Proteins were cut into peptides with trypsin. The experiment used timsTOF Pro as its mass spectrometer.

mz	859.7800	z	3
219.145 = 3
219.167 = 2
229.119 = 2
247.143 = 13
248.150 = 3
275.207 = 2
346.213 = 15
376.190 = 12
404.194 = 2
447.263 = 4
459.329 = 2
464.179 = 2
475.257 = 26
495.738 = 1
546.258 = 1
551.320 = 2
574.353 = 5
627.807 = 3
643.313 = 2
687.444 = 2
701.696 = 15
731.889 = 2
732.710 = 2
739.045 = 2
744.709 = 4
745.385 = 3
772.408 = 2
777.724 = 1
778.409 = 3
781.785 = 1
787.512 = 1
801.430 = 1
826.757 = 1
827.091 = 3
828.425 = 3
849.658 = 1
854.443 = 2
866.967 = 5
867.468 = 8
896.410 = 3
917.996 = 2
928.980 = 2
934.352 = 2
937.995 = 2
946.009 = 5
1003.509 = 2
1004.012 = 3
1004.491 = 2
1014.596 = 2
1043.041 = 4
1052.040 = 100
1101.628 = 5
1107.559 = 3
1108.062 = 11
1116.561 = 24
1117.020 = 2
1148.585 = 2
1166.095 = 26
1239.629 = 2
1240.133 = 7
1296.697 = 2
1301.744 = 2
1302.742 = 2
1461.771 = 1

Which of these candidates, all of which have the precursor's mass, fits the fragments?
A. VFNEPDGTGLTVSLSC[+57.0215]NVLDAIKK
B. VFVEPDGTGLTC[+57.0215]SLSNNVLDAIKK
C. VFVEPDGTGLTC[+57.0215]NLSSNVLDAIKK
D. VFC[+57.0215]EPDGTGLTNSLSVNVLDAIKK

B (VFVEPDGTGLTC[+57.0215]SLSNNVLDAIKK). Tally of matched b and y ions: 7 for A, 19 for B, 16 for C and 7 for D.

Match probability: 99%
Labelled peaks: y2 (275.207), y4 (459.329), y5 (574.353), y6 (687.444), y9 (1014.596), y10 (1101.628), y10++ (551.320), y12 (1301.744), y13 (1461.771), y16++ (866.967), y18++ (946.009), y19++ (1003.509), y20++ (1052.040), y21+++ (744.709), y22++ (1166.095), y23++ (1239.629), y23+++ (826.757), b2 (247.143), b3 (346.213), b4 (475.257), b11 (1116.561), y20-H2O++ (1043.041), y21-H2O++ (1107.559), y21-NH3++ (1108.062), a4 (447.263), VE internal (229.119), FVE internal (376.190), y23+++ M+1 (827.091), y16++ M+1 (867.468), y19++ M+1 (1004.012), y12 M+1 (1302.742)